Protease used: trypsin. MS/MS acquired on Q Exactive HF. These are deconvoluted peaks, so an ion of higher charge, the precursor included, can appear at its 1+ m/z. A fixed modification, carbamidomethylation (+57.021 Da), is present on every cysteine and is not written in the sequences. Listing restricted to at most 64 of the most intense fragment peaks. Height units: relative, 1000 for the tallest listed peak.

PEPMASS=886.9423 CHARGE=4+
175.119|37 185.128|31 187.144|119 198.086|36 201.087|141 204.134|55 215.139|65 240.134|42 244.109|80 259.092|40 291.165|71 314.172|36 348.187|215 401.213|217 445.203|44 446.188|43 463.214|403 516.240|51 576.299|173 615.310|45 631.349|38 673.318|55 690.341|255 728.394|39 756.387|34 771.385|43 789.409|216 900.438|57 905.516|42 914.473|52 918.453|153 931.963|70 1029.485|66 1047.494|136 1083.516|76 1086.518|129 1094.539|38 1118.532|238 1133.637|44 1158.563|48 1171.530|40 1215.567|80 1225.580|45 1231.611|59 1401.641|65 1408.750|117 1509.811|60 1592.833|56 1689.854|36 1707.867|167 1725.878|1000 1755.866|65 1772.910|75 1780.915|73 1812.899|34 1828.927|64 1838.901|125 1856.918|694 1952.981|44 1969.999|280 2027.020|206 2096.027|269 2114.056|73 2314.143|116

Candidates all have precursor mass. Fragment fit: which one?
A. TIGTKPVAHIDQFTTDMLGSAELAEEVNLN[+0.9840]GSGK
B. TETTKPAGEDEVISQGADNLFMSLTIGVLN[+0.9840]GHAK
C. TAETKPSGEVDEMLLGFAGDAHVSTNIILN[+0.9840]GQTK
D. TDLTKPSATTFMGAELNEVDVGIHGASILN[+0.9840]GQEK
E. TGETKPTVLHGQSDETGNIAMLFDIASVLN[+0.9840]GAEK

Best fit: A

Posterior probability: 0.99
Ion assignments: internal-LA = 185.128 | a(2) = 187.144 | internal-AE = 201.087 | y(2) = 204.134 | b(2) = 215.139 | internal-EE = 259.092 | y(3) = 291.165 | internal-AEL = 314.172 | y(4) = 348.187 | y(5)-H2O = 445.203 | y(5)-NH3 = 446.188 | y(5) = 463.214 | y(6) = 576.299 | b(12)++ = 631.349 | y(7)-NH3 = 673.318 | y(7) = 690.341 | y(8) = 789.409 | y(9)-H2O = 900.438 | b(9) = 905.516 | y(9) = 918.453 | y(10)-H2O = 1029.485 | y(10) = 1047.494 | y(11) = 1118.532 | b(11) = 1133.637 | y(12) = 1231.611 | b(13) = 1408.750 | b(14) = 1509.811 | b(15)-H2O = 1592.833 | b(16)-H2O = 1707.867 | b(16) = 1725.878 | a(17) = 1828.927 | b(17)-H2O = 1838.901 | b(17) = 1856.918 | b(18)-NH3 = 1952.981 | b(18) = 1969.999 | b(19) = 2027.020 | b(20)-H2O = 2096.027 | b(20) = 2114.056 | b(22) = 2314.143